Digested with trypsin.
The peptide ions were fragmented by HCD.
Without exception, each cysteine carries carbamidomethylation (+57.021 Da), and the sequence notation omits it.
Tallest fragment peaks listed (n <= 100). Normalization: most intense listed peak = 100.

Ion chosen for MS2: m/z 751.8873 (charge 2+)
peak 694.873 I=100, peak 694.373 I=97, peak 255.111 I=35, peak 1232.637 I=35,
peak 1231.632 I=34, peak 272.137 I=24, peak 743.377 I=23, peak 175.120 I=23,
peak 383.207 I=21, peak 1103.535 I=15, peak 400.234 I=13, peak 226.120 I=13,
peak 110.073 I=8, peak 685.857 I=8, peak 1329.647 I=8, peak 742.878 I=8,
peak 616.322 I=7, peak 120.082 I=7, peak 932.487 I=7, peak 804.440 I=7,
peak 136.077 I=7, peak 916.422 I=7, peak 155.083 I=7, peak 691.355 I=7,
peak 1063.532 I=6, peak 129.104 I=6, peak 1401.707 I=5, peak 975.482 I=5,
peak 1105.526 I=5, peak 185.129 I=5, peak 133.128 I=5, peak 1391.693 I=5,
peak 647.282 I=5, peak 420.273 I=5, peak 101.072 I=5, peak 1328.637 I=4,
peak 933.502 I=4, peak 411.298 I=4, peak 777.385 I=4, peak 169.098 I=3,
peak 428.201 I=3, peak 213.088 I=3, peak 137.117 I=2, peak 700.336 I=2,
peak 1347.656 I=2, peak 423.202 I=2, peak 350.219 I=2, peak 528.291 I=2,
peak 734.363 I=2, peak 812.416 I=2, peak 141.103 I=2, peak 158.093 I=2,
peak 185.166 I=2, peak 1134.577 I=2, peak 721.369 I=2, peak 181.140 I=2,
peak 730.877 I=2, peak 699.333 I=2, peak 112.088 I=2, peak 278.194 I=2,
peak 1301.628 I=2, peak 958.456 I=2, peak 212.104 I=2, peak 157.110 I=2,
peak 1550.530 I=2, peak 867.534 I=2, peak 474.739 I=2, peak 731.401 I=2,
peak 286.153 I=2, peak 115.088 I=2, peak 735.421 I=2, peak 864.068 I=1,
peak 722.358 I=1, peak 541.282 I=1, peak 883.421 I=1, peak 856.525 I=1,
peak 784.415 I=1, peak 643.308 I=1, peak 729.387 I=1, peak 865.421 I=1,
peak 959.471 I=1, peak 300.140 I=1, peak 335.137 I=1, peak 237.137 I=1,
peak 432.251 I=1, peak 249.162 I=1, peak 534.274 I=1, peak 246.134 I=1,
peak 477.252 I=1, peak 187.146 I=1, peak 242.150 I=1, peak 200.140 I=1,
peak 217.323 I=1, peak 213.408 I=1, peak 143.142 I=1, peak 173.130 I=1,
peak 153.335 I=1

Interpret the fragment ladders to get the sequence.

Since the precursor at m/z 751.8873 has charge 2+, its neutral mass is 1501.760 Da.

y ladder (C-terminus first), start = water + proton (19.018):
y1 175.120: +156.102 = R
y 400.234: +225.114 = a gap that may be P + Q (this step gives no order)
y 528.291: +128.057 = Q
y 691.355: +163.064 = Y
y 804.440: +113.085 = L/I
y 932.487: +128.047 = Q
y 1063.532: +131.045 = M
y 1134.577: +71.045 = A
y 1231.632: +97.055 = P
Gap from the last y ion to MH+: 271.14 = a gap that may be D + R (this step gives no order)

b series, read from the N-terminus, beginning at a proton (1.007):
b2 272.137: +271.130 = a gap that may be D + R (this step gives no order)
b 699.333: +427.196 = a gap, not read here
b 812.416: +113.083 = L/I
b 975.482: +163.066 = Y
b 1103.535: +128.053 = Q
b 1328.637: +225.102 = a gap that may be P + Q (this step gives no order)
Taking water and the last b ion from MH+ leaves 156.12 = R

These singly charged ions give only part of the sequence: (271.130 Da)PAMQLYQ(225.102 Da)R. L is written for L/I.

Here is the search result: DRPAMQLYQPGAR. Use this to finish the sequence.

271.130 Da is DR, whose residues add up to 271.128.
225.102 Da is PGA, whose residues add up to 225.111.
Its calculated mass is 1501.746 Da, and the precursor gives 1501.760.

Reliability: high, 99%
What each peak is: 175.120 -> y1, 400.234 -> y4, 528.291 -> y5, 691.355 -> y6, 804.440 -> y7, 932.487 -> y8, 1063.532 -> y9, 1134.577 -> y10, 1231.632 -> y11, 616.322 -> y11++, 694.373 -> y12++, 272.137 -> b2, 699.333 -> b6, 812.416 -> b7, 975.482 -> b8, 1103.535 -> b9, 1328.637 -> b12, 157.110 -> y1-H2O, 158.093 -> y1-NH3, 286.153 -> y3-NH3, 383.207 -> y4-NH3, 685.857 -> y12-NH3++, 255.111 -> b2-NH3, 423.202 -> b4-NH3, 958.456 -> b8-NH3, 784.415 -> a7, 742.878 -> precursor-H2O++, 743.377 -> precursor-NH3++, 141.103 -> int PA-CO, 155.083 -> int PG, 169.098 -> int PA, 226.120 -> int QP, 242.150 -> int QL, 300.140 -> int PAM, 428.201 -> int PAMQ, 541.282 -> int PAMQL, 101.072 -> immonium Q, 112.088 -> immonium R-NH3, 136.077 -> immonium Y, 694.873 -> y12++ 13C, 1232.637 -> y11 13C